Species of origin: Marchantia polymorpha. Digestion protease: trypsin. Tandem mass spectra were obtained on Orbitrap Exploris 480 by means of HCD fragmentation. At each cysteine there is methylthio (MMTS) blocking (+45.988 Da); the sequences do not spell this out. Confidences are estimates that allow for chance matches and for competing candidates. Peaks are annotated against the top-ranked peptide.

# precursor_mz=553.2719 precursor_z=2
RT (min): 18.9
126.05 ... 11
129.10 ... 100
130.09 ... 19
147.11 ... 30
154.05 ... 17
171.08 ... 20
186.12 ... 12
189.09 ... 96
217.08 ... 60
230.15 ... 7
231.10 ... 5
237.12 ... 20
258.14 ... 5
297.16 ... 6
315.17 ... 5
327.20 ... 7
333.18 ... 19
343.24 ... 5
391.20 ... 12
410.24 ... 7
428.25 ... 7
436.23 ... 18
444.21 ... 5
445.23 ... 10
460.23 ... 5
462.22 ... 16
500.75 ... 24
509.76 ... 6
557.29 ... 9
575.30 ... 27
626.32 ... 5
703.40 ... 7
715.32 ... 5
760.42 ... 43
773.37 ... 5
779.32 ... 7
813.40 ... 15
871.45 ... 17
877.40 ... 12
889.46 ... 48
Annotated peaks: 147.11 -> y1, 333.18 -> y3, 462.22 -> y4, 575.30 -> y5, 703.40 -> y6, 760.42 -> y7, 889.46 -> y8, 445.23 -> y8(2+), 509.76 -> y9(2+), 217.08 -> b2, 773.37 -> b7, 129.10 -> y1-H2O, 130.09 -> y1-NH3, 258.14 -> y2-H2O, 315.17 -> y3-H2O, 444.21 -> y4-H2O, 557.29 -> y5-H2O, 871.45 -> y8-H2O, 436.23 -> y8-H2O(2+), 500.75 -> y9-H2O(2+), 626.32 -> b6-H2O, 189.09 -> a2, 186.12 -> internal GK, 428.25 -> internal EGKL
Rank 1: SEEGKLEGEK - confident, 99%
Mods: none
Molecular formula: C45H76N12O20
Source protein: HTH La-type RNA-binding domain-containing protein (AXG93_3932s1120, A0A176VHF9)
Protein positions: 594-603
Neutral mass: 1104.529 Da